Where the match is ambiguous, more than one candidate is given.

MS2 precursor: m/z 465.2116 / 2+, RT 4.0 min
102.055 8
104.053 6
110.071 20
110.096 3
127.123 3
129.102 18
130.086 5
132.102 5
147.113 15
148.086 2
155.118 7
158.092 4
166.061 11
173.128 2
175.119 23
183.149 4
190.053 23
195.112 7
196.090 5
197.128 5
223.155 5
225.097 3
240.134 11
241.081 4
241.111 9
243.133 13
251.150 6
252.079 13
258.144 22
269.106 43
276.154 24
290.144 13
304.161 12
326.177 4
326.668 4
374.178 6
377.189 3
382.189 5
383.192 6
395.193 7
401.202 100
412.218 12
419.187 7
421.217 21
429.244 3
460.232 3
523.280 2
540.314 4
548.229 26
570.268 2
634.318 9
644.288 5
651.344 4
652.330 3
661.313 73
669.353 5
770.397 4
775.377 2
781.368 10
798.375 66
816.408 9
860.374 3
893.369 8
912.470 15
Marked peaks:
y5 661.31
y6 798.38
b2 269.11
y4 548.23
y1 175.12
immonium H 110.07
y2 290.14
a2 241.11
immonium E 102.06
y3 419.19
immonium M 104.05
b3 382.19
y5-NH3 644.29
y1-NH3 158.09
Shortlist:
* MHLEEDR	firm
Modified residues: none
Chemical formula: C37H60N12O14S
Error: +1.5 ppm
Explained intensity: 39%
Backbone bonds with an ion: 6 of 6
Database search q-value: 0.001
Residues the ladder does not order: none

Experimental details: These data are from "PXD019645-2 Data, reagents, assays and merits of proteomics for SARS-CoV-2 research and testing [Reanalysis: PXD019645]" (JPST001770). Cell line proteomes, deep-scale with peptide fractionation; LC-MS/MS on an Orbitrap Fusion Lumos; reanalysed with MaxQuant. Protease for the digest: trypsin. MS instrument: Orbitrap Fusion Lumos.